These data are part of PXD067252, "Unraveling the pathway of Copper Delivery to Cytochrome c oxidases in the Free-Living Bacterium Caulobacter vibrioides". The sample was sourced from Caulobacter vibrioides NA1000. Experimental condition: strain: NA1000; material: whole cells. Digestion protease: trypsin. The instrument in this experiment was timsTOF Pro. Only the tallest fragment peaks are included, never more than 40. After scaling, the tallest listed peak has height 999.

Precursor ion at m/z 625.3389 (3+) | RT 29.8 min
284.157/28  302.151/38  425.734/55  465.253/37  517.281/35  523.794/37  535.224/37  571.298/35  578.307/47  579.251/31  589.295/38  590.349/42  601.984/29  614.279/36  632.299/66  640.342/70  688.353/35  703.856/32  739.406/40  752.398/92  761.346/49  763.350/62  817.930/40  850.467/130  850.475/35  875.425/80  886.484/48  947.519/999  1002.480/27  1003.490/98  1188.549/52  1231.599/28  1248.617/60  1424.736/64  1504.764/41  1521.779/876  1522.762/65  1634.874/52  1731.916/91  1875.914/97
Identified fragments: 640.34 is y6 | 739.41 is y7 | 886.48 is y8 | 1424.74 is y13 | 1521.78 is y14 | 1634.87 is y15 | 817.93 is y15²⁺ | 1731.92 is y16 | 703.86 is b14²⁺ | 1504.76 is y14-NH3 | 752.40 is y14-H2O²⁺
First choice: AAPIPTAQTHFVN[Deamidated]GHALK
P(correct): 80%
Neutral mass: 1872.995 Da